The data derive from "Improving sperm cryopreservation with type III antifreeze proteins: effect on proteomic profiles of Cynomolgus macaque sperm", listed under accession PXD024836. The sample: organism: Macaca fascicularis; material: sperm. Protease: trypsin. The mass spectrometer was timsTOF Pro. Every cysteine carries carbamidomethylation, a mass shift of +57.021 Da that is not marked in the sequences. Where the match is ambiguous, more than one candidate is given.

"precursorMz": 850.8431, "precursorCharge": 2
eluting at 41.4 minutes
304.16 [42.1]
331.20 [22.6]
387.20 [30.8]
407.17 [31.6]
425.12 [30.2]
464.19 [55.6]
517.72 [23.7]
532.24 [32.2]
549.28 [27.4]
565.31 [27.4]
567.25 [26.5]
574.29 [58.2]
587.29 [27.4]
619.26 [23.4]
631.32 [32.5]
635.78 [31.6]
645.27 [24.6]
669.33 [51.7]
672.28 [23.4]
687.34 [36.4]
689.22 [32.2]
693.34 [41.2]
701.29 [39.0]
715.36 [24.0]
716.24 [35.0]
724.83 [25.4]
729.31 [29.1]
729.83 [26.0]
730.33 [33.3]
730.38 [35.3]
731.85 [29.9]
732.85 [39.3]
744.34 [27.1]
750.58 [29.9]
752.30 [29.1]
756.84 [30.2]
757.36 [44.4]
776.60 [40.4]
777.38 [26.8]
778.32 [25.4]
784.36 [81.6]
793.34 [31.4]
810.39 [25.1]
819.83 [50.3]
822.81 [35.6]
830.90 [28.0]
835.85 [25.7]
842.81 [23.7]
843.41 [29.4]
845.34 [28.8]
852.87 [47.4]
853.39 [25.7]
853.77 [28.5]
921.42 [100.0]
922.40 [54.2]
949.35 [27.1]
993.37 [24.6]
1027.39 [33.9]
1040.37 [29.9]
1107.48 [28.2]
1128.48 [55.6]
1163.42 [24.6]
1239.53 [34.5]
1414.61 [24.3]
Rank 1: DEWYDAHDMSIYR, probability 99%
Elemental formula: C75H101N19O25S
Theoretical neutral mass: 1699.6937 Da
Mass error: -12.9 ppm
Matched intensity: 16%
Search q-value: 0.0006
Measured neutral mass: 1699.672 Da
Cleavage: one end was not made by the enzyme
Peak identities:
y10(2+)	635.78
y5	669.33
y6	784.36
y12(2+)	793.34
y7	921.42
y9	1107.48
b9	1163.42